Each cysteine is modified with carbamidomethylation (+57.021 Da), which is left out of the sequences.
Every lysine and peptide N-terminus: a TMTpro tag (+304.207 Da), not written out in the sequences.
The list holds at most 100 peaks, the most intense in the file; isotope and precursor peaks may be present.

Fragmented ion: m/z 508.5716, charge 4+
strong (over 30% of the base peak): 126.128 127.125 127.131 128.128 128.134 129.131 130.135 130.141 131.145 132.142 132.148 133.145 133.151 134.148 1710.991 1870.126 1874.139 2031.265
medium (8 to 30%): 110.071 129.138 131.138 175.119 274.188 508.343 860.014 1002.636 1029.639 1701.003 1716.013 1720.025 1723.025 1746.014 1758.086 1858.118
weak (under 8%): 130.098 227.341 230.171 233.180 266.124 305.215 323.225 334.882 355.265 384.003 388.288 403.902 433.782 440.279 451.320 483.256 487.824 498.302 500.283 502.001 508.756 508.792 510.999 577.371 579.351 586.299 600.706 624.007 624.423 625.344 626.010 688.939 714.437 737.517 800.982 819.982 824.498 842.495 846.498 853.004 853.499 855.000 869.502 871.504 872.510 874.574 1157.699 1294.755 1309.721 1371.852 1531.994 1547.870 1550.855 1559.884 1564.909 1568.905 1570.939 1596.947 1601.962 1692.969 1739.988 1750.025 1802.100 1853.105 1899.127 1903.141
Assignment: KHQPKPEVR 99%
Mods: only the fixed ones; Molecular formula: C73[13C]21H158N20[15N]6O22; Monoisotopic mass: 2030.2571 Da; Intensity explained: 60%; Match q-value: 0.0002; From protein: Zinc finger and BTB domain-containing protein 11 (Zbtb11, D3ZDP9); Organism: Rattus norvegicus
What each peak is: imm H (110.07); tag reporter (126.13); tag reporter (127.13); tag reporter (127.13); tag reporter (128.13); tag reporter (128.13); tag reporter (129.13); tag reporter (129.14); tag reporter (130.14); tag reporter (130.14); tag reporter (131.14); tag reporter (131.15); tag reporter (132.14); tag reporter (132.15); tag reporter (133.15); tag reporter (133.15); tag reporter (134.15); y1 (175.12); y2 (274.19); whole tag (305.22); b3^3 (334.88); y4-NH3 (483.26); y4 (500.28); y7^2 (579.35); b1 (737.52); b2 (874.57); b3 (1002.64); y6 (1029.64); y7 (1157.70); y8 (1294.76); b5 (1531.99); b7 (1758.09); p (2031.27)

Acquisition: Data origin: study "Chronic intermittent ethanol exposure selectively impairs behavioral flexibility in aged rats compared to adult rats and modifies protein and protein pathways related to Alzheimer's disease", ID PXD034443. Species of origin: Rattus norvegicus. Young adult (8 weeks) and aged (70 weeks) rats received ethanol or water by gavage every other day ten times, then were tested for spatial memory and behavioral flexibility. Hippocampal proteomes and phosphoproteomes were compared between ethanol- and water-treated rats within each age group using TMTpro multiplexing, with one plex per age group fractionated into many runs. Sample conditions: material: hippocampus; time: young adult (8 weeks old at start); tmt mix: ethanol gavage and water gavage rats; fraction: 16. The proteins were cleaved with trypsin. What were the spectra measured on? Q Exactive HF.